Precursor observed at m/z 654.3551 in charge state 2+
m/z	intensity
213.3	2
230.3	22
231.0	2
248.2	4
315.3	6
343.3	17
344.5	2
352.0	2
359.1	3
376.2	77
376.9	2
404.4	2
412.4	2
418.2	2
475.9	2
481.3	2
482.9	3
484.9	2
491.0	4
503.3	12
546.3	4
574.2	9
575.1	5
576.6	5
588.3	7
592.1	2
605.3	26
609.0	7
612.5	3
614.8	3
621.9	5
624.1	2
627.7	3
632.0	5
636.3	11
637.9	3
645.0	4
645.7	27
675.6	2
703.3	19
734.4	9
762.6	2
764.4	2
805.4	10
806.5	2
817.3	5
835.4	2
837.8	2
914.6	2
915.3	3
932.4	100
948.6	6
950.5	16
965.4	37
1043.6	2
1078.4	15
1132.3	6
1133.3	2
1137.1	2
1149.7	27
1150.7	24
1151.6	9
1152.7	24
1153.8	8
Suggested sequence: [+229.1629]-IC[+57.0215]AENDK[+229.1629] (0.99)
Formula: C49[13C]8H96N12[15N]2O18S
Error: -0.0 ppm
Matched intensity: 59%
Cleavages seen: 6 of 6
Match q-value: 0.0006
Annotation: 376.2 -> y1 | 605.3 -> y3 | 734.4 -> y4 | 805.4 -> y5 | 965.4 -> y6 | 343.3 -> b1 | 503.3 -> b2 | 574.2 -> b3 | 703.3 -> b4 | 817.3 -> b5 | 932.4 -> b6 | 588.3 -> y3-NH3 | 915.3 -> b6-NH3 | 315.3 -> a1 | 546.3 -> a3 | 645.7 -> parent-H2O++ | 575.1 -> b3 isotope | 806.5 -> y5 isotope

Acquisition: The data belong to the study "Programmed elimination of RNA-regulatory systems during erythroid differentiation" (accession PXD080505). Species listed for the study: Homo sapiens and Mus musculus. Proteins were digested with trypsin. The data were collected using CID fragmentation. MS2 resolution: low (0.5 m/z tolerance).